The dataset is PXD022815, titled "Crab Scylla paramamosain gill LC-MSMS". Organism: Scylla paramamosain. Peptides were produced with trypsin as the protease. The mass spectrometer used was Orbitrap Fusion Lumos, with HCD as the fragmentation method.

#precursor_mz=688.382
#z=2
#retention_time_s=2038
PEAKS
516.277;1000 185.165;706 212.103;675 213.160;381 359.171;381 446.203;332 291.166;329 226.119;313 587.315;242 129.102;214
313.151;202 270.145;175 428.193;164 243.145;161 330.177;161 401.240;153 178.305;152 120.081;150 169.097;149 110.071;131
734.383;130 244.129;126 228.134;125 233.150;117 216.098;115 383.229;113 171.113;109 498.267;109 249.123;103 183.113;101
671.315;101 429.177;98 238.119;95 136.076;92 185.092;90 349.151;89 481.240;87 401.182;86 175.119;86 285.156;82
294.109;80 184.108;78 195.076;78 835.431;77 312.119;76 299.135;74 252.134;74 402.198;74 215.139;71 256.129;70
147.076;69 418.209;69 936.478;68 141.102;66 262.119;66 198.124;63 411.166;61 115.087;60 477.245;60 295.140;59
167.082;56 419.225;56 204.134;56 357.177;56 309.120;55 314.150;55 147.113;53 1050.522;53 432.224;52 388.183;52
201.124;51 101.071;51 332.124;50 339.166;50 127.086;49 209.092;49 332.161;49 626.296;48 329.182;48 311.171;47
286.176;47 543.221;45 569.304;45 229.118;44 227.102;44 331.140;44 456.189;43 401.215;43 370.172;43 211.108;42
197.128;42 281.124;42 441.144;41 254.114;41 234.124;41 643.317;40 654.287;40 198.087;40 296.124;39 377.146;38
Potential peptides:
#1 LVLNTTFAPQSGK (prob. 0.99)
Modifications: none | Chemical formula: C62H102N16O19 | Calculated monoisotopic mass: 1374.7507 Da | Bonds covered: 11 of 12 | Observed mass: 1374.749 Da
Peak labels: 101.071 = imm Q | 120.081 = imm F | 129.102 = y1-H2O | 147.113 = y1 | 185.165 = a2 | 204.134 = y2 | 213.160 = b2 | 285.156 = y6-H2O²⁺ | 291.166 = y3 | 295.140 = internal PQS-H2O | 311.171 = internal LNT-H2O | 313.151 = internal PQS | 329.182 = internal LNT | 370.172 = internal PQSG | 401.215 = y4-H2O | 402.198 = y4-NH3 | 419.225 = y4 | 498.267 = y5-H2O | 516.277 = y5 | 569.304 = y6-H2O | 587.315 = y6 | 734.383 = y7 | 835.431 = y8 | 936.478 = y9 | 1050.522 = y10